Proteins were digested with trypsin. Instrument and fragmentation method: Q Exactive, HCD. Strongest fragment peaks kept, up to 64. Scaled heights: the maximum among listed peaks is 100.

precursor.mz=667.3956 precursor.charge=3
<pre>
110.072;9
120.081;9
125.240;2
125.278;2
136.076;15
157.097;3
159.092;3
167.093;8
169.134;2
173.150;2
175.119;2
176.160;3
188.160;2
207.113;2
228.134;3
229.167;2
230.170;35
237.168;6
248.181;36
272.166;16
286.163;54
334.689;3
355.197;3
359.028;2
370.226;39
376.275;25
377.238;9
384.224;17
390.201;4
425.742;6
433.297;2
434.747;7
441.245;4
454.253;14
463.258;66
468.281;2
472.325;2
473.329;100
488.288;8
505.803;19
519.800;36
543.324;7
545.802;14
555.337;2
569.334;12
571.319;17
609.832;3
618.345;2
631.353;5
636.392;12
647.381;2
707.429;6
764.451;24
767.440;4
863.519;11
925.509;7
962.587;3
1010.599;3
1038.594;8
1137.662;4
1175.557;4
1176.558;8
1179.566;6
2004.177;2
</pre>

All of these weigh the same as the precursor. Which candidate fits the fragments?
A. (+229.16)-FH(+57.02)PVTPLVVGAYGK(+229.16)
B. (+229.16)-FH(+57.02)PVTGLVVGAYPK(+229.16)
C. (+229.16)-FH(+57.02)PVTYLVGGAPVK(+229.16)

Option B, (+229.16)-FH(+57.02)PVTGLVVGAYPK(+229.16). Compare the matched b and y ions: 9 for A, 22 for B and 8 for C.

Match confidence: probable, 90%
What each peak is:
| m/z | ion |
|---|---|
| 376.275 | y1 +K(+229.16) |
| 473.329 | y2 +P |
| 237.168 | y2(2+) |
| 636.392 | y3 +Y |
| 707.429 | y4 +A |
| 764.451 | y5 +G |
| 863.519 | y6 +V |
| 962.587 | y7 +V |
| 377.238 | b1 +(+229.16)-F |
| 571.319 | b2 +H(+57.02) |
| 286.163 | b2(2+) |
| 334.689 | b3(2+) +P |
| 767.440 | b4 +V |
| 384.224 | b4(2+) |
| 434.747 | b5(2+) +T |
| 925.509 | b6 +G |
| 463.258 | b6(2+) |
| 1038.594 | b7 +L |
| 519.800 | b7(2+) |
| 1137.662 | b8 +V |
| 569.334 | b8(2+) |
| 647.381 | b10(2+) +VG |
| 425.742 | b5-18(2+) |
| 454.253 | b6-18(2+) |
| 543.324 | a2 |
| 1010.599 | a7 |
| 157.097 | int VG |
| 228.134 | int VGA |
| 355.197 | int PVTG |
| 468.281 | int PVTGL |
| 110.072 | Imm-H |
| 120.081 | Imm-F |
| 136.076 | Imm-Y |
| 230.170 | intact tag |